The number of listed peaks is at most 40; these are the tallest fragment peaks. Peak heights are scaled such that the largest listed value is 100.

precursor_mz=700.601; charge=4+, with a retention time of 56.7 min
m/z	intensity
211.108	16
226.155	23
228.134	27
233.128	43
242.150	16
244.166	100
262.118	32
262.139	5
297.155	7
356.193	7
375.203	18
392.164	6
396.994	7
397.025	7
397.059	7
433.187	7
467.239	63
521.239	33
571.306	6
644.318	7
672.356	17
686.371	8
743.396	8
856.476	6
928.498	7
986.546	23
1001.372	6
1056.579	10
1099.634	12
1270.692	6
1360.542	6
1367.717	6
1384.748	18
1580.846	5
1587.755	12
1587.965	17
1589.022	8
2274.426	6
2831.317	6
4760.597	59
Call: INPYMC(cam)SPC(cam)HVEVILATKDDIVPK, 0.60
Measured neutral mass: 2798.375 Da
Matched peaks: y2 = 244.166, y6 = 686.371, y9 = 986.546, y10 = 1099.634, b2 = 228.134, y2-H2O = 226.155, b2-NH3 = 211.108, int. PYM = 392.164

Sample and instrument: The sample material stems from Schistosoma mansoni. Sample details: material: esophageal fragment; time: adult, 45 days after mouse infection. The proteins were cleaved with trypsin.